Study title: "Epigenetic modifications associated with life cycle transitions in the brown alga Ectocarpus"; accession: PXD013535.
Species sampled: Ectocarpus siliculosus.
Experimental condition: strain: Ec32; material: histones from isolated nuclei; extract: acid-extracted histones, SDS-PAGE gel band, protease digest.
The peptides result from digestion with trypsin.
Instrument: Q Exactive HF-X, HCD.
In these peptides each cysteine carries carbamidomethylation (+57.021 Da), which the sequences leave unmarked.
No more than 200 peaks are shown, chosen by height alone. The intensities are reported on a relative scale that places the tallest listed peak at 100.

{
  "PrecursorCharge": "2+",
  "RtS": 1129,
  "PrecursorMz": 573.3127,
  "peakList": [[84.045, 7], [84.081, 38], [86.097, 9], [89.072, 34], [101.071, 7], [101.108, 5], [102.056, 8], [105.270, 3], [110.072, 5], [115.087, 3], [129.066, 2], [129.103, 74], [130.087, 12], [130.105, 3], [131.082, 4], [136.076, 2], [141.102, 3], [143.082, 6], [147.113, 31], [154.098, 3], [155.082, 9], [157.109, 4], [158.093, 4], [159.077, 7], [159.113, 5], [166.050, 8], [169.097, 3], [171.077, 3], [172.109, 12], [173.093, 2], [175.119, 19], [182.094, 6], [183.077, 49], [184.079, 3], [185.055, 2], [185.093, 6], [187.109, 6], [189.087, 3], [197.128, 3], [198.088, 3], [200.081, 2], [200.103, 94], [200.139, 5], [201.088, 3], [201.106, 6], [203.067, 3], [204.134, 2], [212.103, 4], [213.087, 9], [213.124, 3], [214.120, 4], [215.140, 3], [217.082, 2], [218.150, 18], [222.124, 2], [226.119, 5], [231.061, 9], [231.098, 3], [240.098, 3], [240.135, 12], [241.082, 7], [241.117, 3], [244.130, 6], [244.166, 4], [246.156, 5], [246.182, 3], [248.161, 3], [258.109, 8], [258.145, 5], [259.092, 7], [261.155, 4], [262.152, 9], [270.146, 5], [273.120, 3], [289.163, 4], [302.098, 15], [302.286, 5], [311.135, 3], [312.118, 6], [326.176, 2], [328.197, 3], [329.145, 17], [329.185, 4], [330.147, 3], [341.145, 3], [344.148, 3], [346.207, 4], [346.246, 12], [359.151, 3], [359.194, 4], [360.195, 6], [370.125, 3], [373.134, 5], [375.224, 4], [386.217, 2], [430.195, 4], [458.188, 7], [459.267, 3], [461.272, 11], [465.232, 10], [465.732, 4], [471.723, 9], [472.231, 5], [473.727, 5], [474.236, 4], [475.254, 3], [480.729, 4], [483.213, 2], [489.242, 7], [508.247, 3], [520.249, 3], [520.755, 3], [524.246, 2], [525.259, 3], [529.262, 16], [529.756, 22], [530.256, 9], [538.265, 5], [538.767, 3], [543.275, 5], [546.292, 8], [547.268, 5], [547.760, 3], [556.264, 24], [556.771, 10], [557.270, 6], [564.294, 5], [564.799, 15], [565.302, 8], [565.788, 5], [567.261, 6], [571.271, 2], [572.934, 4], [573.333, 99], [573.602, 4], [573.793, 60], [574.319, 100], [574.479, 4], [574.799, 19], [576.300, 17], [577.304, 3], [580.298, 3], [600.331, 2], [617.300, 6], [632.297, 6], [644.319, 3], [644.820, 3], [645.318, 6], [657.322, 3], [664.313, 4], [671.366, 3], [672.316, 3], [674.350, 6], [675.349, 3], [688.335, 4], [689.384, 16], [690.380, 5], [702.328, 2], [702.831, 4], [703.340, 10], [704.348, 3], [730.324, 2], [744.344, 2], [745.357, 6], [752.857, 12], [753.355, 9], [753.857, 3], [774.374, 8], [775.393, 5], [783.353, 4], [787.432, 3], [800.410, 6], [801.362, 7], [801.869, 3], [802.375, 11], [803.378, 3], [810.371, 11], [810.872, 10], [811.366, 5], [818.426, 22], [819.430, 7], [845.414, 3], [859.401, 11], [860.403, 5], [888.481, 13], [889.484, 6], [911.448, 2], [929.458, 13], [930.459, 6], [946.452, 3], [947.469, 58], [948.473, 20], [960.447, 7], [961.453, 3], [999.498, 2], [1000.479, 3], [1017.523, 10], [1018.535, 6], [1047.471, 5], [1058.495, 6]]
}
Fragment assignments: 147.113 y1 +K; 218.150 y2 +A; 346.207 y3 +Q; 475.254 y4 +E; 546.292 y5 +A; 674.350 y6 +Q; 787.432 y7 +I; 888.481 y8 +T; 1017.523 y9 +E; 258.145 b2 +KE; 359.194 b3 +T; 600.331 b5 +IQ; 671.366 b6 +A; 800.410 b7 +E; 999.498 b9 +QA; 129.103 y1-H2O; 130.087 y1-NH3; 200.139 y2-H2O; 328.197 y3-H2O; 329.185 y3-NH3; 529.262 y5-NH3; 657.322 y6-NH3; 1000.479 y9-NH3; 240.135 b2-H2O; 241.117 b2-NH3; 911.448 b8-NH3; 101.108 a1; 564.799 precursor-NH3++; 84.045 imm E-H2O; 84.081 imm K-NH3; 86.097 imm L/I; 101.071 imm Q; 102.056 imm E; 130.105 y1-H2O iso1; 565.302 precursor-NH3++ iso1; 675.349 y6 iso1; 889.484 y8 iso1
Putative peptide: KETIQAEQAK - 99%
Modified residues: none
Molecular formula: C48H84N14O18
Matched intensity: 21%